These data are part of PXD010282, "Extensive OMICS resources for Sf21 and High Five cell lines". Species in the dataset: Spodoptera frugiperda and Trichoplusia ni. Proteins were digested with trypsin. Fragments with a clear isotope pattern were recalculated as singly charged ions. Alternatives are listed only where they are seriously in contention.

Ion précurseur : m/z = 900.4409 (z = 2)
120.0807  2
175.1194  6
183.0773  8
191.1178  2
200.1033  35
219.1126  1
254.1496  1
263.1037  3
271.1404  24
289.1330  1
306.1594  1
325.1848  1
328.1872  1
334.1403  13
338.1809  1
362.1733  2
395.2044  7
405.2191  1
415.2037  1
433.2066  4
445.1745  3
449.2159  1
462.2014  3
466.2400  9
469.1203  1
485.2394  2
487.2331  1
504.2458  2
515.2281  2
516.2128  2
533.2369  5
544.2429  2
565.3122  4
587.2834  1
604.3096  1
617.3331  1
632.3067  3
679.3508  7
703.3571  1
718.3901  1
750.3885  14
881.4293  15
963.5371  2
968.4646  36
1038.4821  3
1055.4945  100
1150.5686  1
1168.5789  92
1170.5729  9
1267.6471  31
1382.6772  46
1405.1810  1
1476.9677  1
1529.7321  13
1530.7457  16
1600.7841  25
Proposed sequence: AQAFDVLSSMANVAGYR
Est. probability: 99%
Runners-up: none close
Mods: none | Molecular formula: C78H122N22O25S | Precursor mass error: +0.0 ppm | Share of listed intensity explained: 93%
Fragment ions:
- y1, 175.1194
- y2, 338.1809
- y3, 395.2044
- y4, 466.2400
- y5, 565.3122
- y6, 679.3508
- y7, 750.3885
- y8, 881.4293
- y9, 968.4646
- y10, 1055.4945
- y11, 1168.5789
- y12, 1267.6471
- y13, 1382.6772
- y14, 1529.7321
- y15, 1600.7841
- b2, 200.1033
- b3, 271.1404
- b5, 533.2369
- b6, 632.3067
- y4-NH3, 449.2159
- y11-H2O, 1150.5686
- b2-NH3, 183.0773
- b5-H2O, 515.2281
- b5-NH3, 516.2128
- a6, 604.3096
- internal AF-CO, 191.1178
- internal AF, 219.1126
- internal FD, 263.1037
- internal DVL, 328.1872
- internal AFD, 334.1403
- internal FDV, 362.1733
- internal AFDV, 433.2066
- internal QAFD, 462.2014
- imm F, 120.0807
- y14 isotope, 1530.7457